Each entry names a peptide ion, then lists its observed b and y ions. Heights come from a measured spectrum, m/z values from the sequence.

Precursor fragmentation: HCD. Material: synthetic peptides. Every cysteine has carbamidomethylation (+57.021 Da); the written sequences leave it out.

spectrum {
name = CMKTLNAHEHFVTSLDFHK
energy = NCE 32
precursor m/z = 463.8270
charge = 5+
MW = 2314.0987
m/z (Th),I,ion
611.776,999,b(10)++
546.267,809,y(4)
284.172,679,y(2)
431.240,539,y(3)
216.124,519,y(3)++
685.311,519,b(11)++
147.113,460,y(1)
847.431,400,y(7)
746.383,380,y(6)
659.351,280,y(5)
521.221,200,b(4)
457.210,190,b(11)+++
408.187,170,b(10)+++
330.179,150,y(5)++
292.078,140,b(2)
424.219,140,y(7)++
734.845,130,b(12)++
373.695,60,y(6)++
478.726,50,b(8)++
490.232,50,b(12)+++
543.247,50,b(9)++
819.385,50,b(7)
1085.487,50,b(9)
365.194,40,y(9)+++
420.173,40,b(3)
523.260,40,y(13)+++
785.369,40,b(13)++
142.589,30,y(2)++
}

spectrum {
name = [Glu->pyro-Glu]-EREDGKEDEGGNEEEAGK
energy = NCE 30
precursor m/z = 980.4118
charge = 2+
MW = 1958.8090
m/z (Th),I,ion
512.210,999,b(4)
941.396,639,b(8)
275.171,480,y(3)
1019.428,460,y(10)
1448.614,380,y(14)
404.214,280,y(4)
878.848,280,b(16)++
204.134,270,y(2)
843.330,270,b(15)++
890.385,210,y(9)
1070.438,200,b(9)
533.257,180,y(5)
697.326,150,b(6)
907.359,150,b(17)++
1134.455,150,y(11)
826.369,130,b(7)
1685.652,130,b(15)
778.808,120,b(14)++
1556.609,120,b(14)
268.140,90,b(2)
397.183,90,b(3)
1263.497,90,y(12)
1427.567,90,b(13)
147.113,70,y(1)
662.299,70,y(6)
1298.524,70,b(12)
569.231,60,b(5)
714.287,60,b(13)++
833.364,60,y(8)
1756.689,60,b(16)
1184.481,50,b(11)
776.342,40,y(7)
1127.460,40,b(10)
724.810,20,y(14)++
}

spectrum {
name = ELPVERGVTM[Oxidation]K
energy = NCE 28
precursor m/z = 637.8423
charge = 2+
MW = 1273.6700
m/z (Th),I,ion
516.779,999,y(9)++
1032.551,250,y(9)
573.321,90,y(10)++
243.134,70,b(2)
294.148,40,y(2)
395.196,40,y(3)
880.489,40,b(8)
935.498,30,y(8)
981.536,30,b(9)
147.113,20,y(1)
707.387,20,y(6)
836.429,20,y(7)
1128.572,20,b(10)
}

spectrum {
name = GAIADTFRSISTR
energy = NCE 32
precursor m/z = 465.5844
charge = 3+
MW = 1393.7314
m/z (Th),I,ion
577.302,999,y(10)++
633.844,380,y(11)++
484.270,330,y(8)++
541.783,300,y(9)++
563.315,50,y(5)
129.066,40,b(2)
175.119,40,y(1)
242.150,40,b(3)
363.199,20,y(3)
433.746,20,y(7)++
476.283,10,y(4)
}

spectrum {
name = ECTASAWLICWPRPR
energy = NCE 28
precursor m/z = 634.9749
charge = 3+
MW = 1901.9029
m/z (Th),I,ion
721.380,999,y(11)++
807.422,809,y(13)++
642.345,569,y(9)++
756.898,519,y(12)++
677.864,470,y(10)++
549.305,270,y(8)++
492.763,130,y(7)++
290.081,90,b(2)
436.221,50,y(6)++
887.437,40,y(14)++
175.119,20,y(1)
272.172,20,y(2)
391.128,20,b(3)
871.436,20,y(6)
356.206,10,y(5)++
462.165,10,b(4)
525.326,10,y(4)
711.405,10,y(5)
}

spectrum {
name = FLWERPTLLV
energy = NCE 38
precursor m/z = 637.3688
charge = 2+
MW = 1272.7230
m/z (Th),I,ion
1013.578,999,y(8)
1043.567,290,b(8)
827.499,230,y(7)
930.483,200,b(7)
231.170,170,y(2)
698.456,140,y(6)
261.160,120,b(2)
732.383,120,b(5)
118.086,110,y(1)
1126.662,90,y(9)
542.355,40,y(5)
1156.651,40,b(9)
447.239,20,b(3)
576.282,20,b(4)
}

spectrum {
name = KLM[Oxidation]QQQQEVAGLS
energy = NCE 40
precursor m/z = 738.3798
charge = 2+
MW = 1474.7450
m/z (Th),I,ion
1030.499,999,b(8)
515.753,886,b(8)++
387.202,830,b(6)++
773.397,830,b(6)
389.222,811,b(3)
645.339,735,b(5)
451.232,679,b(7)++
219.134,585,y(2)
901.456,471,b(7)
517.280,415,b(4)
242.186,245,b(2)
347.193,132,y(4)
106.050,113,y(1)
276.155,94,y(3)
1129.567,94,b(9)
565.287,75,b(9)++
629.316,75,b(11)++
1257.626,57,b(11)
}

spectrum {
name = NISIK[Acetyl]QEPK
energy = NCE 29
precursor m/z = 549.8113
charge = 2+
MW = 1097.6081
m/z (Th),I,ion
871.488,999,y(7)
228.134,220,b(2)
671.372,200,y(5)
244.166,150,y(2)
784.456,110,y(6)
147.113,70,y(1)
501.267,70,y(4)
436.248,50,y(7)++
492.790,40,y(8)++
315.166,30,b(3)
373.208,20,y(3)
392.732,20,y(6)++
}

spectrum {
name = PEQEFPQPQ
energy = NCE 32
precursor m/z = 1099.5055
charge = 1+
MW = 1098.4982
m/z (Th),I,ion
244.129,999,y(2)
355.161,300,b(3)
484.204,290,b(4)
631.272,270,b(5)
469.241,200,y(4)
856.384,120,b(7)
227.103,110,b(2)
616.309,90,y(5)
147.076,70,y(1)
728.325,70,b(6)
745.352,30,y(6)
372.188,20,y(3)
873.410,20,y(7)
}

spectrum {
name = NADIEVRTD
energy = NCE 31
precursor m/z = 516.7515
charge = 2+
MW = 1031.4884
m/z (Th),I,ion
847.416,999,y(7)
619.305,699,y(5)
186.087,649,b(2)
732.389,500,y(6)
490.262,400,y(4)
301.114,290,b(3)
391.194,150,y(3)
918.453,90,y(8)
235.092,40,y(2)
366.698,40,y(6)++
414.198,40,b(4)
543.241,20,b(5)
798.410,20,b(7)
459.730,10,y(8)++
}